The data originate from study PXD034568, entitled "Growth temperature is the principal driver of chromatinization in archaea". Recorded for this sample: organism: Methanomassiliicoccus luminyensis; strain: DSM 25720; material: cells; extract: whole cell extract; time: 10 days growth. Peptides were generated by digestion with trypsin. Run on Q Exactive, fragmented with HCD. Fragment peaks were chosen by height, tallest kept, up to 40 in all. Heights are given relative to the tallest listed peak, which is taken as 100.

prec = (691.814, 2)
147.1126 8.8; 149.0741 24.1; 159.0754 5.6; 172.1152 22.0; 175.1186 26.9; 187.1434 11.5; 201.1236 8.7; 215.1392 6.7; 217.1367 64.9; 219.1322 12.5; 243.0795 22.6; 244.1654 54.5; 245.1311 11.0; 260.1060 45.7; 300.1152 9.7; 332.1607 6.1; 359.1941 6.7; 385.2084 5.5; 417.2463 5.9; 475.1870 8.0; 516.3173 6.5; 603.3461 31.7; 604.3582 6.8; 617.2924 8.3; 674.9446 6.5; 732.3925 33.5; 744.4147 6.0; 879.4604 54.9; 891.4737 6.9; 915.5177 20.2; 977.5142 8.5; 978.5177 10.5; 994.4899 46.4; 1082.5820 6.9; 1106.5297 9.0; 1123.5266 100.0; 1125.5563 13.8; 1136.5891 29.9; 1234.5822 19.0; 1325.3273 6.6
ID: MQEDFESVLER
Assignment confidence: 0.99
Molecular formula: C58H91N15O22S | Calculated mass: 1381.6184 Da | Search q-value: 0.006 | Measured neutral mass: 1381.613 Da | Order not fixed by the main ion series: M1-Q2, L9-E10
Peaks accounted for:
  175.1186 y1
  243.0795 b2-NH3
  260.1060 b2
  417.2463 y3
  516.3173 y4
  603.3461 y5
  617.2924 y10-H2O++
  732.3925 y6
  879.4604 y7
  994.4899 y8
  1123.5266 y9
  1234.5822 y10-NH3